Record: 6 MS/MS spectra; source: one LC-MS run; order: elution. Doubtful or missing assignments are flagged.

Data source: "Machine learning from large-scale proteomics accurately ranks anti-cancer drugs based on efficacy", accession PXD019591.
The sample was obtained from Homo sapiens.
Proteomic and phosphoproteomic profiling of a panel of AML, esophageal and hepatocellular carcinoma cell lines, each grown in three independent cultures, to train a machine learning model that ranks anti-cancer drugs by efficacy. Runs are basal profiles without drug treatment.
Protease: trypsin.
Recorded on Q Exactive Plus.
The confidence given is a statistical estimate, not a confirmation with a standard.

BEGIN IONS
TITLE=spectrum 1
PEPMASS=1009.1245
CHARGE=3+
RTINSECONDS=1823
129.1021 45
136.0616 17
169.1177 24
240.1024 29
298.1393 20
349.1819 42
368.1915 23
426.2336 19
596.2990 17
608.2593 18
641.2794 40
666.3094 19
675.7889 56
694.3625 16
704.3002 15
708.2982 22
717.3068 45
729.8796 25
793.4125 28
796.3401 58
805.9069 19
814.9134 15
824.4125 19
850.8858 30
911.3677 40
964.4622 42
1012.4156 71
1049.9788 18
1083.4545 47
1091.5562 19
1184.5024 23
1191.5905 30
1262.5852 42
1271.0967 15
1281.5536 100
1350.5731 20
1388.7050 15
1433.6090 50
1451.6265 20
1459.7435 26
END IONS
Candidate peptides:
1. QEKPAEKPAET(+79.97)PVATSPTATDSTSGDSSR, leaning, 80%
2. QEKPAEKPAETPVATS(+79.97)PTATDSTSGDSSR, doubtful, 5%
The site of the modification is ambiguous.
Taxon: Homo sapiens
Identified fragments (first sequence): 349.1819 y3, 608.2593 y6, 796.3401 y8, 911.3677 y9, 1012.4156 y10, 1083.4545 y11, 1184.5024 y12, 1281.5536 y13, 641.2794 y13(2+), 1350.5731 y14-H2O, 675.7889 y14-H2O(2+), 1451.6265 y15-H2O, 368.1915 b3-H2O, 666.3094 b6-NH3, 793.4125 b7-H2O, 1191.5905 b11-H3PO4, 596.2990 b11-H3PO4(2+), 694.3625 b13-H3PO4(2+), 729.8796 b14-H3PO4(2+), 298.1393 PAE internal, 426.2336 EKPA internal

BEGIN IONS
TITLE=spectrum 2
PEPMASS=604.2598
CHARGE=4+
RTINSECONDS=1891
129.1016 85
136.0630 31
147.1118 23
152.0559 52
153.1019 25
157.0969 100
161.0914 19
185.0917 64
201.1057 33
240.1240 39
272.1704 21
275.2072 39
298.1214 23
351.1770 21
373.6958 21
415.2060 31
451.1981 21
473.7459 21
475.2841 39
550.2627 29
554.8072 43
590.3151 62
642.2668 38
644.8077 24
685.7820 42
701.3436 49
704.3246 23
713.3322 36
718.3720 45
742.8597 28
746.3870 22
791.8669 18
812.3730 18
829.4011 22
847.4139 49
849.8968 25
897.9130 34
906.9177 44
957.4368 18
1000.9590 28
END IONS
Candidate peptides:
1. SPMSTNSSVHTGS(+79.97)DVEQDAEKK, tentative, 55%
2. SPMSTNSSVHT(+79.97)GSDVEQDAEKK, tentative, 40%
The site of the modification is ambiguous.
Taxon: Homo sapiens
Identified fragments (first sequence): 147.1118 y1, 275.2072 y2, 475.2841 y4, 590.3151 y5, 718.3720 y6, 847.4139 y7, 473.7459 y8(2+), 185.0917 b2, 129.1016 y1-H2O, 701.3436 y6-NH3, 351.1770 y6-NH3(2+), 829.4011 y7-H2O, 415.2060 y7-H2O(2+), 644.8077 y12-H3PO4(2+), 713.3322 y13-H3PO4(2+), 849.8968 y16-H3PO4(2+), 906.9177 y17-H3PO4(2+), 957.4368 y18-H3PO4(2+), 1000.9590 y19-H3PO4(2+), 298.1214 b3-H2O, 685.7820 b14-H3PO4(2+), 157.0969 a2

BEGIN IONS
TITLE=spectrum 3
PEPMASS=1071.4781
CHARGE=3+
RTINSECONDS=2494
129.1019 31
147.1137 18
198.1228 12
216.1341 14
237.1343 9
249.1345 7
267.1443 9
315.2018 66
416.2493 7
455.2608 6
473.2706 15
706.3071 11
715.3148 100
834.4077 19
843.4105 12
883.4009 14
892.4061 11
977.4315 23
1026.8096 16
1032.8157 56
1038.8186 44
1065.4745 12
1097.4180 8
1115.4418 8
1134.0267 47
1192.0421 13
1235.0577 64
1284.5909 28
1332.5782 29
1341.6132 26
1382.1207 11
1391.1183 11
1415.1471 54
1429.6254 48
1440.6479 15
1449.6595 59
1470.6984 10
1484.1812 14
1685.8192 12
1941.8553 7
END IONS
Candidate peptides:
1. KSSFNVS(+79.97)DVARPEAAGSPPEEGGC(+57.02)TEGTPAK, doubtful, 35%
2. KSS(+79.97)FNVSDVARPEAAGSPPEEGGC(+57.02)TEGTPAK, doubtful, 35%
3. KS(+79.97)SFNVSDVARPEAAGSPPEEGGC(+57.02)TEGTPAK, doubtful, 15%
4. something unlisted, doubtful, 15%
The site of the modification is ambiguous.
Taxon: Homo sapiens
Identified fragments (first sequence): 147.1137 y1, 315.2018 y3, 416.2493 y4, 473.2706 y5, 977.4315 y10, 1332.5782 y13, 1429.6254 y14, 715.3148 y14(2+), 1941.8553 y20, 1192.0421 y24(2+), 216.1341 b2, 892.4061 b17(2+), 129.1019 y1-H2O, 455.2608 y5-H2O, 706.3071 y14-H2O(2+), 198.1228 b2-H2O, 1685.8192 b17-H3PO4, 843.4105 b17-H3PO4(2+), 883.4009 b17-H2O(2+), 1038.8186 prec-H3PO4(3+), 1065.4745 prec-H2O(3+)

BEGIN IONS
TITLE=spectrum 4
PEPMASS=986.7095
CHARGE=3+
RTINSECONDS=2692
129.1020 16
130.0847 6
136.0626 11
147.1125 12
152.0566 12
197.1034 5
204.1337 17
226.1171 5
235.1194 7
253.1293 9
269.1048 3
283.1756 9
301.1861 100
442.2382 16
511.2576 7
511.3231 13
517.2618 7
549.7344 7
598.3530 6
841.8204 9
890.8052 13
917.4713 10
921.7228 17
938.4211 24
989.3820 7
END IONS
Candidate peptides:
1. GRLDS(+79.97)SEM(+15.99)DHS(+79.97)ENEDYTMSSPLPGK, tentative, 40%
2. GRLDSS(+79.97)EM(+15.99)DHS(+79.97)ENEDYTMSSPLPGK, doubtful, 20%
3. GRLDS(+79.97)S(+79.97)EM(+15.99)DHSENEDYTMSSPLPGK, doubtful, 20%
4. something unlisted, doubtful, 20%
The site of the modification is ambiguous.
Taxon: Homo sapiens
Identified fragments (first sequence): 147.1125 y1, 204.1337 y2, 301.1861 y3, 511.3231 y5, 598.3530 y6, 917.4713 y9, 442.2382 b4, 129.1020 y1-H2O, 130.0847 y1-NH3, 283.1756 y3-H2O, 197.1034 b2-NH3, 511.2576 b5-H3PO4, 890.8052 b15-H3PO4(2+)

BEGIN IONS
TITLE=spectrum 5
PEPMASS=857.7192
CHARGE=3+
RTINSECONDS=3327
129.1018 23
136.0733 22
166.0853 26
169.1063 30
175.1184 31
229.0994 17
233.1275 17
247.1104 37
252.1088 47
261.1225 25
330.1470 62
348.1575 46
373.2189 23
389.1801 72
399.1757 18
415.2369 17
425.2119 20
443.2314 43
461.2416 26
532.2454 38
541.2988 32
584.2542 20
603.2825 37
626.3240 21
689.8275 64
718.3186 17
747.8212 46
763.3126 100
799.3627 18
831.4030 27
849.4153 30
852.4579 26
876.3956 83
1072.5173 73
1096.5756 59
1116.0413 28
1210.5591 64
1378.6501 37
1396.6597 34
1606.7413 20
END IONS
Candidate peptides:
1. VM(+15.99)TIPYQPMPASS(+79.97)PVIC(+57.02)AGGQDR, leaning, 80%
2. VM(+15.99)TIPYQPMPAS(+79.97)SPVIC(+57.02)AGGQDR, doubtful, 15%
The site of the modification is ambiguous.
Taxon: Homo sapiens
Identified fragments (first sequence): 175.1184 y1, 532.2454 y5, 603.2825 y6, 763.3126 y7, 876.3956 y8, 1072.5173 y10, 747.8212 y14(2+), 247.1104 b2, 348.1575 b3, 461.2416 b4, 849.4153 b7, 1396.6597 y14-H3PO4, 229.0994 b2-H2O, 330.1470 b3-H2O, 443.2314 b4-H2O, 831.4030 b7-H2O, 233.1275 PY-CO internal, 261.1225 PY internal, 389.1801 PYQ internal, 136.0733 imm Y

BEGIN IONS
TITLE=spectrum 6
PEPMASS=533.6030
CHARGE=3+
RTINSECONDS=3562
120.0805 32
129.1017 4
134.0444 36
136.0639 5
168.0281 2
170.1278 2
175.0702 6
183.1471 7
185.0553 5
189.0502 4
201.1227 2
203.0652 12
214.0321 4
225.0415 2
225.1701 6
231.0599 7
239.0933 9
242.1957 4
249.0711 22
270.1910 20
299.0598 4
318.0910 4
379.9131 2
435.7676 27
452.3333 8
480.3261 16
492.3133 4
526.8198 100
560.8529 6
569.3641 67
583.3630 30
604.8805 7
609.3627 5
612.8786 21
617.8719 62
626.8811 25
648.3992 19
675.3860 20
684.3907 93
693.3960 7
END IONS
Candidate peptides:
1. RLPIFSRLS(+79.97)ISDD, confident, 98%
Chemical formula: C67H112N19O24P
Precursor mass error: +0.4 ppm
Backbone bonds with an ion: 6 of 12
Identified fragments: 134.0444 y1, 249.0711 y2, 270.1910 b2, 480.3261 b4, 435.7676 b7(2+), 492.3133 b8(2+), 231.0599 y2-H2O, 318.0910 y3-H2O, 526.8198 b9-H3PO4(2+), 583.3630 b10-H3PO4(2+), 626.8811 b11-H3PO4(2+), 684.3907 b12-H3PO4(2+), 242.1957 a2, 452.3333 a4, 175.0702 SD-CO internal, 185.0553 SD-H2O internal, 201.1227 IS internal, 203.0652 SD internal, 120.0805 imm F